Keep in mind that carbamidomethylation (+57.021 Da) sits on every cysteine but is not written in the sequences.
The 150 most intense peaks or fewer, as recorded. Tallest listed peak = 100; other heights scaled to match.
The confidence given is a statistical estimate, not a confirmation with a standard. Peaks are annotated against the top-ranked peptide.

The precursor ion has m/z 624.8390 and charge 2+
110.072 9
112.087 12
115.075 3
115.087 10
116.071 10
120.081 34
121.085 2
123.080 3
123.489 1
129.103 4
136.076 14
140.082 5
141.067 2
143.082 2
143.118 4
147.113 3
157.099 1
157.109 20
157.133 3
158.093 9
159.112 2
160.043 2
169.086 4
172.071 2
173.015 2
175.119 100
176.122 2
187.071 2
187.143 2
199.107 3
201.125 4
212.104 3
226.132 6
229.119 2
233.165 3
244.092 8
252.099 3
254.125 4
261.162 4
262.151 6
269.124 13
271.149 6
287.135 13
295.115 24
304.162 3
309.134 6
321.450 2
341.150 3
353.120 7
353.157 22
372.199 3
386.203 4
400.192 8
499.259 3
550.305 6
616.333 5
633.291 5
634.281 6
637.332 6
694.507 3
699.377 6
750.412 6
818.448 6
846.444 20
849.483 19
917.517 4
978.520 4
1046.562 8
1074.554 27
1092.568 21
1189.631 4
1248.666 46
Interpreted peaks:
175.12  y1
304.16  y2
550.31  y4
637.33  y5
750.41  y6
849.48  y7
978.52  y8
1092.57  y9
271.15  b2
400.19  b3
499.26  b4
699.38  b6
846.44  b7
1074.55  b9
157.11  y1-H2O
158.09  y1-NH3
287.14  y2-NH3
386.20  y3-NH3
254.13  b2-NH3
372.20  a3
818.45  a7
1046.56  a9
616.33  prec-NH3(2+)
1248.67  prec
201.13  int(LS)
229.12  int(EV)
244.09  int(NE)
112.09  imm R-NH3
120.08  imm F
121.09  imm F iso1
176.12  y1 iso1
Possible identities:
#1 RNEVLSFVER | 99%
Chemical formula: C54H89N17O17
Theoretical neutral mass: 1247.6622 Da
Mass error: +1.0 ppm
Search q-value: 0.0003
Protein match: Methionine--tRNA ligase (metG, Q31P47)
Location: 189-198
Taxon: Synechococcus elongatus
Order not fixed by the main ion series: none

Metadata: The sample analysed here came from Synechococcus elongatus PCC 7942 = FACHB-805. The peptides come from proteins digested with trypsin. Spectrometer: Q Exactive. Note that fragments of known charge are reported as if singly charged.